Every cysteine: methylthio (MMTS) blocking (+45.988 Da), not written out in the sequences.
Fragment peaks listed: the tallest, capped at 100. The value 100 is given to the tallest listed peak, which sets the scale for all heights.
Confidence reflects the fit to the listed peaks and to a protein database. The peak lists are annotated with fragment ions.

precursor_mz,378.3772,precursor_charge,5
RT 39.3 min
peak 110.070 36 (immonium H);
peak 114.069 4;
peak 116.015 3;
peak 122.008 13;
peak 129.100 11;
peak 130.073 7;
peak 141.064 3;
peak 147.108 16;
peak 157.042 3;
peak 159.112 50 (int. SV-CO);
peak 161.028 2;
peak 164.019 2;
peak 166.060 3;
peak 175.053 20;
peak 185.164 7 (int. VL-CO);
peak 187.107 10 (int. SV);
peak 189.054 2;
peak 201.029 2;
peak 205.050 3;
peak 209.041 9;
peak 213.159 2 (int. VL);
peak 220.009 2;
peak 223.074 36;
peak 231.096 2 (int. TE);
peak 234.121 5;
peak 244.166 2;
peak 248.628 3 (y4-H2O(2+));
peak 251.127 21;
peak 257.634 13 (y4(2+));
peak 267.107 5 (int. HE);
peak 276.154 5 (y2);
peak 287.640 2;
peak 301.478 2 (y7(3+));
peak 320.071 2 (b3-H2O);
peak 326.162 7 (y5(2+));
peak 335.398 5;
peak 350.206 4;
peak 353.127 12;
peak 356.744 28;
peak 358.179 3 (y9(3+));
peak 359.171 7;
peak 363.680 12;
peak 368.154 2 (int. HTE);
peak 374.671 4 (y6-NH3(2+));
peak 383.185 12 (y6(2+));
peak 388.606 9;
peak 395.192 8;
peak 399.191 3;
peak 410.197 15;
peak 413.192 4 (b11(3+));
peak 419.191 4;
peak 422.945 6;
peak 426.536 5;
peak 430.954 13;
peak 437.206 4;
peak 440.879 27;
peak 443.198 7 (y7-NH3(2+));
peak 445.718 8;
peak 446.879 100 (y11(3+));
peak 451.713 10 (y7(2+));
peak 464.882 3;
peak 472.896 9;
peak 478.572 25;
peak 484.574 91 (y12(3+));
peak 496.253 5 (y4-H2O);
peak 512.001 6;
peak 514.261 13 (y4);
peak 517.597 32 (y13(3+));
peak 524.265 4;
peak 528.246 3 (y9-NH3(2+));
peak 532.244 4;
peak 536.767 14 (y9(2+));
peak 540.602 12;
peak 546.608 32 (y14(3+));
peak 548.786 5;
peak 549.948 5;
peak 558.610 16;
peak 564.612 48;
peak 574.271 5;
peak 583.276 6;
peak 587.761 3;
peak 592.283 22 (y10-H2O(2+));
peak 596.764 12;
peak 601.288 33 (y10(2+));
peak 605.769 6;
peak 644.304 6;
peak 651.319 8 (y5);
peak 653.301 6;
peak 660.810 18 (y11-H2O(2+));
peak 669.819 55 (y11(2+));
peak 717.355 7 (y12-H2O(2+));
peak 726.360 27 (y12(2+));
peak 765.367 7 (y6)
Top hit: TCSVLHEGLHNHHTEK, 99%
Elemental formula: C78H122N26O25S2; Bonds covered: 11 of 15; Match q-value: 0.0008; Neutral mass: 1886.850 Da; Specificity: one end was not made by the enzyme

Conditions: Proteolysis was carried out with trypsin. Acquisition was done on LTQ Orbitrap Elite.